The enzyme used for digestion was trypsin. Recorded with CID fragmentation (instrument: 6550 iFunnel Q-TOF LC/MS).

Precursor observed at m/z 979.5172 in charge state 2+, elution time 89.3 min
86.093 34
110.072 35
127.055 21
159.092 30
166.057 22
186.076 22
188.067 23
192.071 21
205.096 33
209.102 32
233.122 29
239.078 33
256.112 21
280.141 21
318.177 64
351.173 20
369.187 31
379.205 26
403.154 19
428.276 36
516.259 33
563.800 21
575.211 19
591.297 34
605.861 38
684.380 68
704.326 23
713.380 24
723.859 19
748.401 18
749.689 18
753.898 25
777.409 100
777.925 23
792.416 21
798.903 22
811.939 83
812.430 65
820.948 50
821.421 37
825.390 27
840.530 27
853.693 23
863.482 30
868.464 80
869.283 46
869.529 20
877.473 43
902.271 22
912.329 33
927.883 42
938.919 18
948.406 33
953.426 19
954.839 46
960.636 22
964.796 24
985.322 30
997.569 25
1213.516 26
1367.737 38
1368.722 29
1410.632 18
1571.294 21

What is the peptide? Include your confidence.
* AHAVHPITAVQLEWSLW (99%)

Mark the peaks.
| m/z | ion |
|---|---|
| 777.409 | b14^2 |
| 811.939 | b15-H2O^2 |
| 868.464 | b16-H2O^2 |
| 684.380 | b13^2 |
| 812.430 | b15-NH3^2 |
| 318.177 | y2 |
| 877.473 | b16^2 |
| 1367.737 | b13 |
| 110.072 | Imm-H |
| 591.297 | y4 |
| 516.259 | b5 |
| 205.096 | y1 |
| 209.102 | b2 |
| 159.092 | Imm-W |
| 379.205 | b4 |
| 997.569 | b10 |
| 280.141 | b3 |